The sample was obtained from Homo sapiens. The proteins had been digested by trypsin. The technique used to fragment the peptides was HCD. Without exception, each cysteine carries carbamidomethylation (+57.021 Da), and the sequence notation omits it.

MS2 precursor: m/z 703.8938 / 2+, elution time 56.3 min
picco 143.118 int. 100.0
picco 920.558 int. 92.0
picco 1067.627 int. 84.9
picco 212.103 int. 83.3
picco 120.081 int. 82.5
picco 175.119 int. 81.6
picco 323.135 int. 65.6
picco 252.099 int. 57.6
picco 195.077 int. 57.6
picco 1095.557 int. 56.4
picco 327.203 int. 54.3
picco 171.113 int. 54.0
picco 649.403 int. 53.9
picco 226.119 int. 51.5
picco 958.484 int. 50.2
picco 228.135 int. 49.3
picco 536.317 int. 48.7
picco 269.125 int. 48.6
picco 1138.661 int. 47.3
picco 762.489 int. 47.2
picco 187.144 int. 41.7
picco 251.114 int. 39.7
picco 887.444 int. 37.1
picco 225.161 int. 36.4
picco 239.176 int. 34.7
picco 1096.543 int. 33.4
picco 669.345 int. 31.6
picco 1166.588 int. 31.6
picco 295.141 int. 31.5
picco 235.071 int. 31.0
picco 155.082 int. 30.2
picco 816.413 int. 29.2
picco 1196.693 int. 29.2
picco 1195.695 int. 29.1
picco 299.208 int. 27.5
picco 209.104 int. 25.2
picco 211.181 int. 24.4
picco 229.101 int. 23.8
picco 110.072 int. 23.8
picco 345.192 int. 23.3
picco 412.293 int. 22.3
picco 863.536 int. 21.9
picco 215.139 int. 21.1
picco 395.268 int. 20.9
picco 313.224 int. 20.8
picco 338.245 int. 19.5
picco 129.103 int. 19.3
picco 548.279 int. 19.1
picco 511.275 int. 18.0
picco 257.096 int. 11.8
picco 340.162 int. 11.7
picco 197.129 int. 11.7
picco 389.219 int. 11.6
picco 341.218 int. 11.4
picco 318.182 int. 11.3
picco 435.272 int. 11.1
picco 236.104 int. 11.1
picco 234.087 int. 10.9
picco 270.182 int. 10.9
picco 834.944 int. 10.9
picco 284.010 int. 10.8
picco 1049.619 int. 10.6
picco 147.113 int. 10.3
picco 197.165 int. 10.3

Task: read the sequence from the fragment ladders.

With m/z 703.8938 and charge 2+, the precursor has a neutral mass of 1405.773 Da.

Start at 19.018 (water plus a proton) and follow the y series from the C-terminus:
y1 175.119: +156.101 = R
y3 435.272: +260.153 = tentatively F + L/I, order unknown
y4 536.317: +101.045 = T
y5 649.403: +113.086 = L/I
y6 762.489: +113.086 = L/I
y7 863.536: +101.047 = T
y8 920.558: +57.022 = G
y9 1067.627: +147.069 = F
y10 1138.661: +71.034 = A
y11 1195.695: +57.034 = G
MH+ - last y ion: 211.09 = tentatively N + P, order unknown

The b-ion series, read from the N-terminus, with a start of 1.007 (one proton):
b2 212.103: +211.096 = tentatively N + P, order unknown
b3 269.125: +57.022 = G
b4 340.162: +71.037 = A

Reading, N- to C-terminus: {211.096}GAFGTLLT{260.153}R (unresolved stretches are given as masses). Each L may be isoleucine.

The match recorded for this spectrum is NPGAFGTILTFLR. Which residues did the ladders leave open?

- NP: calculated 211.096, observed 211.096
- FL: calculated 260.152, observed 260.153
Calculated mass 1405.772 Da; observed 1405.773 Da.

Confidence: 0.99
Ions assigned: imm(F) 120.08, internal PG 155.08, y(1) 175.12, internal TI-CO 187.14, b(2)-NH3 195.08, internal TI-H2O 197.13, b(2) 212.10, internal TI 215.14, internal PGA 226.12, b(3)-H2O 251.11, b(3)-NH3 252.10, b(3) 269.13, b(4)-NH3 323.14, b(4) 340.16, y(3) 435.27, y(4) 536.32, y(5) 649.40, y(6) 762.49, y(7) 863.54, y(8) 920.56, y(9)-H2O 1049.62, y(9) 1067.63, y(10) 1138.66, y(11) 1195.70, y(11) 13C 1196.69